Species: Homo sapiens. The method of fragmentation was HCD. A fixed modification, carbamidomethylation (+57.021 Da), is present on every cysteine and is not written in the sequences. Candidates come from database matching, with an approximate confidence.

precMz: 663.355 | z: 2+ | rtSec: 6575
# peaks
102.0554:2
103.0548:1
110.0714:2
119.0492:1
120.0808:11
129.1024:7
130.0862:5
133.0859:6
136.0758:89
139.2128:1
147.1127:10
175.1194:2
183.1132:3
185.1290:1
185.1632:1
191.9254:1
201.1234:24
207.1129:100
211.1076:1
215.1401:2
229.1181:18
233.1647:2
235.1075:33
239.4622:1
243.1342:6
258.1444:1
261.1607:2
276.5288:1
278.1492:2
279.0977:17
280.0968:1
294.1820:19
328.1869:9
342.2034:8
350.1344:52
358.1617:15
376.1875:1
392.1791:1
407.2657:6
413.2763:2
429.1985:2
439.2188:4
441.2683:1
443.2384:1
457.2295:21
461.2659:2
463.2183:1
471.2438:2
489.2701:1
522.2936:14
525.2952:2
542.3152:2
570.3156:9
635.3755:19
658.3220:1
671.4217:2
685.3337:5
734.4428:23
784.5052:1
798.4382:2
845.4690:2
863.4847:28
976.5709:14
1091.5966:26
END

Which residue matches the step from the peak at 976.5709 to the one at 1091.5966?
The interval measures 115.0257 and matches aspartate (D), residue mass 115.0269.

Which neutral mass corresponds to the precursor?
1324.695 Da = 2 × (m/z − 1.00728).

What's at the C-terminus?
K (lysine).

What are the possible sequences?
AYDLEVIDIFK (confidence 0.99)

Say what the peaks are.
207.1129: a2
136.0758: Y immonium
350.1344: b3
235.1075: b2
863.4847: y7
1091.5966: y9
201.1234: internal DL-CO
734.4428: y6
457.2295: internal DLEV
294.1820: y2
635.3755: y5
229.1181: internal DL
279.0977: internal YD
358.1617: internal DLE
522.2936: y4
976.5709: y8
120.0808: F immonium
147.1127: y1
328.1869: internal VID
342.2034: internal LEV
129.1024: y1-H2O
407.2657: y3
243.1342: internal LE
130.0862: y1-NH3
845.4690: y7-H2O
215.1401: internal LE-CO
261.1607: internal IF
102.0554: E immonium
233.1647: internal IF-CO
392.1791: internal YDL
441.2683: internal VIDI
489.2701: internal IDIF
463.2183: b4
376.1875: internal DIF

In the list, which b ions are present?
b2, b3 and b4.